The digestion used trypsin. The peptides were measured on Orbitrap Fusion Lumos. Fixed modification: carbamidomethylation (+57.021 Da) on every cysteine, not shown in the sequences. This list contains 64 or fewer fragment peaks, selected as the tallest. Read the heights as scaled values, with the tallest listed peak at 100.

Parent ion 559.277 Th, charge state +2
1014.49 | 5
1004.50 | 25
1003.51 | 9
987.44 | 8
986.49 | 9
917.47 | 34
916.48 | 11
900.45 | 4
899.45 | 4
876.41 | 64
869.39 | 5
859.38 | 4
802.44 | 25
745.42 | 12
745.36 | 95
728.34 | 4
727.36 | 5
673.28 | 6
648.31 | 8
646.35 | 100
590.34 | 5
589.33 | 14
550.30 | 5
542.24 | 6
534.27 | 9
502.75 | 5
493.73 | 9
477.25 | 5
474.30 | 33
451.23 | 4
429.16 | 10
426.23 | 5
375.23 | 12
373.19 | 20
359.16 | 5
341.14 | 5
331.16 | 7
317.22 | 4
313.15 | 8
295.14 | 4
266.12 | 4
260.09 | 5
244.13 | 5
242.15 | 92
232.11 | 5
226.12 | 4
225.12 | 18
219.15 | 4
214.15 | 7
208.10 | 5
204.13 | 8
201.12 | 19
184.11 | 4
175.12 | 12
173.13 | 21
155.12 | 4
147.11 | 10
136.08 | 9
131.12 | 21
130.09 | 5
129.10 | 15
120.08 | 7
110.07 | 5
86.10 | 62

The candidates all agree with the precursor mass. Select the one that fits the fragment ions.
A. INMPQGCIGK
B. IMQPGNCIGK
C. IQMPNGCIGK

Pick C, IQMPNGCIGK.

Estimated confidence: secure
Peak assignments: imm. L/I (86.10), y1-H2O (129.10), y1-NH3 (130.09), y1 (147.11), y2 (204.13), a2 (214.15), b2-NH3 (225.12), b2 (242.15), y3 (317.22), b3 (373.19), int(PNGC) (429.16), y4 (477.25), y5 (534.27), int(PNGCI) (542.24), y6 (648.31), y7-NH3 (728.34), y7 (745.36), y8-NH3 (859.38), y8 (876.41), y9-NH3 (987.44)
Looks chimeric with: LSNGVGDVTVR (2+), giving y1 (175.12), b2 (201.12), y3 (375.23), y4 (474.30), y5 (589.33), y6 (646.35), y7 (745.42), y8 (802.44), y9 (916.48), y10 (1003.51)